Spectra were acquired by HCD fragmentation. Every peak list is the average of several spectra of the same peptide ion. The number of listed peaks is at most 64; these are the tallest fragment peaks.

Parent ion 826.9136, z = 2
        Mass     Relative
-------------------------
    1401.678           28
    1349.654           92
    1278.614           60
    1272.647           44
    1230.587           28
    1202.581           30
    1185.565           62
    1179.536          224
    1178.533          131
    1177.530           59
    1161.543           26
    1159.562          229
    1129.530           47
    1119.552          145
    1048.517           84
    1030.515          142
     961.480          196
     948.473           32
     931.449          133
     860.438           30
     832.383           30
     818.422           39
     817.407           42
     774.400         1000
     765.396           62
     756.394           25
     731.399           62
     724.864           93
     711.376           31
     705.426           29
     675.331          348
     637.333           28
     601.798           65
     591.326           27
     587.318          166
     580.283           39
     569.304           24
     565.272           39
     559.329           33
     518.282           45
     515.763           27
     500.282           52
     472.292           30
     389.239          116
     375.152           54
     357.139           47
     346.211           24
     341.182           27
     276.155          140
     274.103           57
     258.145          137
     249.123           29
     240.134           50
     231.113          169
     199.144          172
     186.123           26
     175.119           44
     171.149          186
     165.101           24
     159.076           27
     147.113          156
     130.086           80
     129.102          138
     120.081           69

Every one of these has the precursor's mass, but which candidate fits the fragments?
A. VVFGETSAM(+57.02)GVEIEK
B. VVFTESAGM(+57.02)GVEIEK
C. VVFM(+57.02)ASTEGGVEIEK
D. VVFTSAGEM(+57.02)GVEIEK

Candidate C, VVFM(+57.02)ASTEGGVEIEK. How many b and y ions match? 6 for A, 6 for B, 11 for C and 8 for D.

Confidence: 99%
Ions assigned: 147.113 (y1+ +K) | 276.155 (y2+ +E) | 389.239 (y3+ +I) | 518.282 (y4+ +E) | 731.399 (y7+ +GGV) | 860.438 (y8+ +E) | 961.480 (y9+ +T) | 1048.517 (y10+ +S) | 1119.552 (y11+ +A) | 199.144 (b2+ +VV) | 346.211 (b3+ +F) | 129.102 (y1-H2O+) | 130.086 (y1-NH3+) | 258.145 (y2-H2O+) | 1030.515 (y10-H2O+) | 171.149 (a2+) | 375.152 (internal-STEG) | 120.081 (immonium F)